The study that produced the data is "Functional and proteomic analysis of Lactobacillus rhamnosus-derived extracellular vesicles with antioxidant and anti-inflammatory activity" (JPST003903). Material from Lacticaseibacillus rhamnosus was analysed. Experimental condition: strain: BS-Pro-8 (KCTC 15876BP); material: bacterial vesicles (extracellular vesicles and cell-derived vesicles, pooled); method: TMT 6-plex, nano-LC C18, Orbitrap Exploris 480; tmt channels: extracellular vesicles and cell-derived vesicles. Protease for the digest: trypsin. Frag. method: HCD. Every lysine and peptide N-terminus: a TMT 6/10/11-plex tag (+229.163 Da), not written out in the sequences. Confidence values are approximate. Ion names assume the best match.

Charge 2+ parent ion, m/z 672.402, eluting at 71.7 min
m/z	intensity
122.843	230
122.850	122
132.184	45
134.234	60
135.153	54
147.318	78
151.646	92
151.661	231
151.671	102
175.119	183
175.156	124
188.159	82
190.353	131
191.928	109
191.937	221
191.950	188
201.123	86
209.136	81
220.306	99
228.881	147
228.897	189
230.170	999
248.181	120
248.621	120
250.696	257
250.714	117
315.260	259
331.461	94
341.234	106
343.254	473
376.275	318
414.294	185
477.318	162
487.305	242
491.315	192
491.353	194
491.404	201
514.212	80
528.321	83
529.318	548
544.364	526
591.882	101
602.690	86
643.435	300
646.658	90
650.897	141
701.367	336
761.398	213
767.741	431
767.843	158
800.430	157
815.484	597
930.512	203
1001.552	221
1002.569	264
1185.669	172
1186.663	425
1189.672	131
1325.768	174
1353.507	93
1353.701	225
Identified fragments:
376.275: y(1) +K
544.364: y(3) +PA
643.435: y(4) +V
815.484: y(6) +GD
930.512: y(7) +N[Deamidated]
1001.552: y(8) +A
343.254: b(1) +I
414.294: b(2) +A
529.318: b(3) +N[Deamidated]
701.367: b(5) +GD
800.430: b(6) +V
315.260: a(1)
230.170: cleaved tag
Plausible peptides:
- IAN[Deamidated]GDVPAK (near certain)
Elemental formula: C54[13C]8H104N12[15N]2O18
Theoretical neutral mass: 1342.7862 Da
Bond coverage: 6 of 8
Observed mass: 1342.789 Da
Residues the ladder does not order: G4-D5, P7-A8